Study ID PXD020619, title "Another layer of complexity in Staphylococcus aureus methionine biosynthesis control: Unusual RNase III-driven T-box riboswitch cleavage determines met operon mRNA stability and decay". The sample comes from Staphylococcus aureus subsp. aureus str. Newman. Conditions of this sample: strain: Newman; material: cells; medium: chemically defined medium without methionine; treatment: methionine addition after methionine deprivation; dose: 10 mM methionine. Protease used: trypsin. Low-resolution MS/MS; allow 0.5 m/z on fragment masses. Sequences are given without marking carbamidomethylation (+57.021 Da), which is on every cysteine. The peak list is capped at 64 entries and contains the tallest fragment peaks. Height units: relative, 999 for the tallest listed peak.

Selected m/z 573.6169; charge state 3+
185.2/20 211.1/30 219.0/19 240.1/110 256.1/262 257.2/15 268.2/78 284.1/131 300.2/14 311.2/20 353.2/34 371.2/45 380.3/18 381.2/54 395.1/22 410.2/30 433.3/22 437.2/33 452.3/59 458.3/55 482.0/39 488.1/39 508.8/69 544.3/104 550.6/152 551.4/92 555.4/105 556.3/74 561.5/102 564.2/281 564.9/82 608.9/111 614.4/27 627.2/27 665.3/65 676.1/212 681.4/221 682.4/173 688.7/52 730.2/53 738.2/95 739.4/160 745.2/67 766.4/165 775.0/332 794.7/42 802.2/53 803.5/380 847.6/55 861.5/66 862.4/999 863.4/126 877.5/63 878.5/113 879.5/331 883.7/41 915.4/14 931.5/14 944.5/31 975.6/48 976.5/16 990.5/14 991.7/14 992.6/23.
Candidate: LGANFEYSVSTLHDR[Label:13C(6)15N(4)], probability 99%
Modified residues: a heavy SILAC label on R15
Elemental formula: C69[13C]6H113N17[15N]4O25
Precursor mass error: -0.6 ppm
Share of listed intensity explained: 20%
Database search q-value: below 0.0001
Taxon: Staphylococcus aureus
Neutral mass: 1717.829 Da
Explained peaks: 185.2 = y1+, 300.2 = y2+, 437.2 = y3+, 738.2 = y6+, 544.3 = y9++, 608.9 = y10++, 739.4 = y12++, 775.0 = y13++, 803.5 = y14++, 614.4 = b6-H2O+